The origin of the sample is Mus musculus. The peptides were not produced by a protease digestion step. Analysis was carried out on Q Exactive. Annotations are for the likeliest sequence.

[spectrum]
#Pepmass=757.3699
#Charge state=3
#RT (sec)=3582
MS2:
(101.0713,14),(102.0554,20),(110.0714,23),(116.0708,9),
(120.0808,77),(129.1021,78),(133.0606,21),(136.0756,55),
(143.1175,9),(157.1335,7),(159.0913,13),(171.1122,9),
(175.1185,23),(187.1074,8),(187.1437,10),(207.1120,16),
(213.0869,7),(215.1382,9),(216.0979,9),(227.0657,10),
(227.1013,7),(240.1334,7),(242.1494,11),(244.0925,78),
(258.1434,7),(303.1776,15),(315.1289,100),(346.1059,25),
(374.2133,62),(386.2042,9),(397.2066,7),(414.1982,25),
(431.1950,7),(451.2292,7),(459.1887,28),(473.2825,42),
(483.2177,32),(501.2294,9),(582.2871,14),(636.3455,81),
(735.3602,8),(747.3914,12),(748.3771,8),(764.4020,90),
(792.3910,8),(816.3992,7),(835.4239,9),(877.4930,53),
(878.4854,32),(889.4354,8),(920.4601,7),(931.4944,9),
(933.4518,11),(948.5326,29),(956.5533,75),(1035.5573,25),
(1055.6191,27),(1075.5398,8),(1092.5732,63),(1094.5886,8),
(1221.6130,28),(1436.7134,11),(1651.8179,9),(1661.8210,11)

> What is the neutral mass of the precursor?
In daltons, 2269.088, from (m/z − 1.00728) × 3.

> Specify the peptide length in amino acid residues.
22 residues in total.

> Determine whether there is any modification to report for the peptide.
No, none to report.

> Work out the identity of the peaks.
| m/z | ion |
|---|---|
| 175.1185 | y1 |
| 303.1776 | y2 |
| 374.2133 | y3 |
| 473.2825 | y4 |
| 636.3455 | y5 |
| 764.4020 | y6 |
| 877.4930 | y7 |
| 948.5326 | y8 |
| 1035.5573 | y9 |
| 1092.5732 | y10 |
| 1221.6130 | y11 |
| 1436.7134 | y14 |
| 792.3910 | y15²⁺ |
| 244.0925 | b2 |
| 315.1289 | b3 |
| 414.1982 | b4 |
| 501.2294 | b5 |
| 931.4944 | y8-NH3 |
| 1075.5398 | y10-NH3 |
| 227.0657 | b2-NH3 |
| 483.2177 | b5-H2O |
| 582.2871 | b6-H2O |
| 216.0979 | a2 |
| 386.2042 | a4 |
| 143.1175 | internal AV-CO |
| 171.1122 | internal AV |
| 187.1074 | internal VS |
| 240.1334 | internal AVS-H2O |
| 242.1494 | internal LQ |
| 258.1434 | internal AVS |
| 101.0713 | immonium Q |
| 102.0554 | immonium E |
| 120.0808 | immonium F |
| 136.0756 | immonium Y |

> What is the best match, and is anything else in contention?
DQAVSVSFGGTEGSALQYVAQR
How sure: almost certain

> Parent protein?
CRS1C-3 (Defa39, Q9D848), residues 39 to 60.

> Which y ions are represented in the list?
y1, y2, y3, y4, y5, y6, y7, y8, y9, y10, y11, y14 and y15.